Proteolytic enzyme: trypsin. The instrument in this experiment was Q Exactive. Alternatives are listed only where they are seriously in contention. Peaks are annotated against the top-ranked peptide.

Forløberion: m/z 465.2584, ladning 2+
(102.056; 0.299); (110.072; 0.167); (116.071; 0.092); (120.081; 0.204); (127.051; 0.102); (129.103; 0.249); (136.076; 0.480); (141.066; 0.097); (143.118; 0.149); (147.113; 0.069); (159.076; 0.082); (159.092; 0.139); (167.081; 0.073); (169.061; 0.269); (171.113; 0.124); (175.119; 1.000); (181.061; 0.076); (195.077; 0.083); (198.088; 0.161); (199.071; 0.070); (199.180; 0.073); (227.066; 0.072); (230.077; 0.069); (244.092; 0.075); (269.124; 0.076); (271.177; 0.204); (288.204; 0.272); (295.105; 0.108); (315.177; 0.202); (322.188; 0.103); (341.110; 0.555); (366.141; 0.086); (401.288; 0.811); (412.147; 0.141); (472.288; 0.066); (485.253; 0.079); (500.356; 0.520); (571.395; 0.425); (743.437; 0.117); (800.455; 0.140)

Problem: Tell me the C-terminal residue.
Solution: Arginine (R).

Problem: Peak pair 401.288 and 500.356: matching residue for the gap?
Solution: A gap of 99.068 fits valine (V), residue mass 99.068.

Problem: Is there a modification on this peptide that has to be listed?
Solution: No modification to report.

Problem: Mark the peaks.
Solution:
175.119	y1 +R
288.204	y2 +L
401.288	y3 +I
500.356	y4 +V
571.395	y5 +A
743.437	y7 +GD
800.455	y8 +G
244.092	b3 +EGG
271.177	y2-NH3
169.061	b2-H2O
341.110	b4-H2O
412.147	b5-H2O
102.056	a1
159.076	a2
143.118	AV-CO internal
171.113	AV internal
230.077	GGD internal

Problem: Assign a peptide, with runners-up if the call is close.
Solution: EGGDAVILR
ID confidence: confident

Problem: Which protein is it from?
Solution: Uncharacterized protein (HMPREF9195_02089, A0AA87TE81, Treponema medium), residues 163 to 171.

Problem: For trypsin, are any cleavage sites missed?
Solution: None present.